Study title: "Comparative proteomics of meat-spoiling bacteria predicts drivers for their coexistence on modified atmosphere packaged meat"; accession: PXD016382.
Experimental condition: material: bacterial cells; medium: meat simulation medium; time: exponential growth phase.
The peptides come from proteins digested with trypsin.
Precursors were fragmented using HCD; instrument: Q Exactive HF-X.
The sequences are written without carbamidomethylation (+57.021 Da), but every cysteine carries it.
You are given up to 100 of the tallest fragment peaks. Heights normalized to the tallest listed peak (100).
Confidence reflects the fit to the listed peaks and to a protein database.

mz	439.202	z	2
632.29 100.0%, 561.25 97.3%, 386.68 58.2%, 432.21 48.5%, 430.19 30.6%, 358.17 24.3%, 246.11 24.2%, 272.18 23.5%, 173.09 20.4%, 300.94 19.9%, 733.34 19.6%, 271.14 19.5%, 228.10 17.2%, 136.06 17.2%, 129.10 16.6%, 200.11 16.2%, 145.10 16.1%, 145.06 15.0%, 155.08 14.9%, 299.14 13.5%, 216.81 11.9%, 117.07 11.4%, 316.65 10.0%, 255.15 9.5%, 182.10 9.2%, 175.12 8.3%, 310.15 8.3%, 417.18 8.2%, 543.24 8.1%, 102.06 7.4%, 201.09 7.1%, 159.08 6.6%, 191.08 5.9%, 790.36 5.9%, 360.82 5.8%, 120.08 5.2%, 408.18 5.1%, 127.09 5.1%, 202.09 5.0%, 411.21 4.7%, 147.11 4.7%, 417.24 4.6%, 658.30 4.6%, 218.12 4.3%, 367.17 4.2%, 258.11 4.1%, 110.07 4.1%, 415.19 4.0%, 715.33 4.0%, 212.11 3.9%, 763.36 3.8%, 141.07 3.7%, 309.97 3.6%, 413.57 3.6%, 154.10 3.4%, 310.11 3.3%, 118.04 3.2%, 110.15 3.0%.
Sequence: SGTAECPR
Probability correct: 0.99
Modified residues: only the fixed ones | Elemental formula: C33H56N12O14S | Theoretical neutral mass: 876.3760 Da | Share of listed intensity explained: 74% | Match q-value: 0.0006 | Precursor neutral mass: 876.389 Da | Peptide ends: one end was not made by the enzyme
Ions assigned:
y1 175.12
y2 272.18
y3 432.21
y4 561.25
y5 632.29
y5++ 316.65
y6 733.34
y6++ 367.17
y7 790.36
b2 145.06
b3 246.11
y2-NH3 255.15
y4-H2O 543.24
y6-H2O 715.33
y6-H2O++ 358.17
y7-H2O++ 386.68
b3-H2O 228.10
b4-H2O 299.14
a2 117.07
a3 218.12
p-H2O++ 430.19
GT-H2O internal 141.07
TA-CO internal 145.10
TA-H2O internal 155.08
GT internal 159.08
TA internal 173.09
AE internal 201.09
immonium E 102.06